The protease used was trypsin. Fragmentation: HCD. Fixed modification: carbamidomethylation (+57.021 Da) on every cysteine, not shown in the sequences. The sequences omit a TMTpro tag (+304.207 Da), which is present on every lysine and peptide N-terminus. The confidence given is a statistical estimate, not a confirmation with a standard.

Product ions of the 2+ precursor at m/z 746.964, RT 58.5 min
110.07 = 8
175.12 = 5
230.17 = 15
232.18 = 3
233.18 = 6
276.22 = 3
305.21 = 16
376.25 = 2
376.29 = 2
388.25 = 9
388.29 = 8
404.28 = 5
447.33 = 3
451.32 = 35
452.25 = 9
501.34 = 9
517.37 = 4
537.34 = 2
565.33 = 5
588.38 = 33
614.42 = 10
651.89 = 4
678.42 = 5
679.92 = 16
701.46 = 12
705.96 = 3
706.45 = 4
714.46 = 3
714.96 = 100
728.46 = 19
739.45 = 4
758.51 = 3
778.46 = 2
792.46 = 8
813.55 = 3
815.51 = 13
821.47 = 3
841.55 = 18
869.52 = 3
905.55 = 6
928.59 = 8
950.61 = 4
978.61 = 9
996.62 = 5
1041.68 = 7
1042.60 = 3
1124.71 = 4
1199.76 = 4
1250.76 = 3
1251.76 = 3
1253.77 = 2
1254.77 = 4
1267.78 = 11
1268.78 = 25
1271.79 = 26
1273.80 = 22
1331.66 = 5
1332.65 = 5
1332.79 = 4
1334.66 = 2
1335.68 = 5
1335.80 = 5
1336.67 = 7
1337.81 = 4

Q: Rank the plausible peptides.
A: M[+15.9949]LLNLHK, probability 99%

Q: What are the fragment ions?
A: y1 at 451.32, y2 at 588.38, y3 at 701.46, y4 at 815.51, y5 at 928.59, y6 at 1041.68, b1 at 452.25, b2 at 565.33, b3 at 678.42, b4 at 792.46, b5 at 905.55, b6 at 1042.60, b2-CH4SO at 501.34, b3-CH4SO at 614.42, b4-CH4SO at 728.46, b5-CH4SO at 841.55, b6-CH4SO at 978.61, a2 at 537.34, p-CH4SO^2 at 714.96, H immonium at 110.07, tag ion at 305.21